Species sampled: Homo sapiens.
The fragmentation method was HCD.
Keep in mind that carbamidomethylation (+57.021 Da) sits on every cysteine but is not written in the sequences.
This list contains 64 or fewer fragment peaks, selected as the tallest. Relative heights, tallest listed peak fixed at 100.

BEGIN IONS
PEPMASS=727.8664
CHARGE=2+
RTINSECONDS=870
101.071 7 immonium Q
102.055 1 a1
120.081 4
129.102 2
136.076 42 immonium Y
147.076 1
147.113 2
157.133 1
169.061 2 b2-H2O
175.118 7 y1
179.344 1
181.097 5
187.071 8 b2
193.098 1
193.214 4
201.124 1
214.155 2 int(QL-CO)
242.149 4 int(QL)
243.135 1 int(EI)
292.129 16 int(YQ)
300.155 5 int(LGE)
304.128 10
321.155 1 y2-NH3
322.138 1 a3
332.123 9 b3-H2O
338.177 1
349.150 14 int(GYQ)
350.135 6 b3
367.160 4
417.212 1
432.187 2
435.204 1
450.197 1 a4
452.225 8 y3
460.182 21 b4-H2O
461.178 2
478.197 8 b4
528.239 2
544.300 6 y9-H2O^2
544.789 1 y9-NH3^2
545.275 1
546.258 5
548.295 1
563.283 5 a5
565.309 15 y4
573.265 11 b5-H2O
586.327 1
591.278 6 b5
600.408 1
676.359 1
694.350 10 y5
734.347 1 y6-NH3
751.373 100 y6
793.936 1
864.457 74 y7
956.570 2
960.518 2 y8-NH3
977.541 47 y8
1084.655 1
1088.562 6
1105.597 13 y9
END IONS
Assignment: EGYQLLGEINYR
ID confidence: very strong
Other contenders: nothing close
Calculated monoisotopic mass: 1453.7201 Da
Precursor mass error: -1.3 ppm
Explained intensity: 87%
Bond coverage: 9 of 11
Taxon: Homo sapiens
Precursor neutral mass: 1453.718 Da